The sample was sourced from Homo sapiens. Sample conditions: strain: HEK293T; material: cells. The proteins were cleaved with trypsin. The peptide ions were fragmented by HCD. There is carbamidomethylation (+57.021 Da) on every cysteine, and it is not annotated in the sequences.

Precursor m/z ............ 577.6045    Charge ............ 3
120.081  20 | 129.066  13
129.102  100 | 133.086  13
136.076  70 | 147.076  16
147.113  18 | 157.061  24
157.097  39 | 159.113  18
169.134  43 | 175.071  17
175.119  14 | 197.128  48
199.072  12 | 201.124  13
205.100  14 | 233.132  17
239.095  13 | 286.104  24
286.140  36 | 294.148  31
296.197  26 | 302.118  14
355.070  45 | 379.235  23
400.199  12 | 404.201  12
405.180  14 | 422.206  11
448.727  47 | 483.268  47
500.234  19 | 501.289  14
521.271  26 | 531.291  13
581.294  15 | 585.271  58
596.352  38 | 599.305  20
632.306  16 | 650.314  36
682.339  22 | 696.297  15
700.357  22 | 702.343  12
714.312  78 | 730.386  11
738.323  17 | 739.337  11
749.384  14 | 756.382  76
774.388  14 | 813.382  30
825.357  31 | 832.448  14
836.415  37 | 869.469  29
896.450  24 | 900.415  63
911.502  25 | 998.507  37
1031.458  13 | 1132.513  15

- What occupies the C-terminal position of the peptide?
  The residue is lysine (K).

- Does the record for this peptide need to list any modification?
  Reportable modification: yes; oxidation on M14.

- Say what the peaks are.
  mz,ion
129.102,y1-H2O
136.076,immonium Y
147.076,a2
147.113,y1
157.061,b2-H2O
175.071,b2
286.104,b3-H2O
294.148,y2
296.197,internal-PVV
405.180,y3-NH3
422.206,y3
500.234,b5
521.271,y4-CH4SO
581.294,b6-H2O
585.271,y4
599.305,b6
650.314,y5-CH4SO
682.339,b7-H2O
696.297,y5-H2O
700.357,b7
714.312,y5
749.384,y6-CH4SO
813.382,y6
836.415,y7-CH4SO
900.415,y7
1031.458,y8
1132.513,y9

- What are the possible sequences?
  SSEPVVTMSVEYQM[Oxidation]K - 0.99

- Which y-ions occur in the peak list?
  y1, y2, y3, y4, y5, y6, y7, y8 and y9.

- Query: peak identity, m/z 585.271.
  m/z 585.271, ion y4, the last 4 residues (YQMK), charge 1+.

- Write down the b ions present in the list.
  b2, b5, b6 and b7.

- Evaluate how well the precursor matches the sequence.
  Compared with the calculated m/z (577.6040), the error amounts to +0.8 ppm.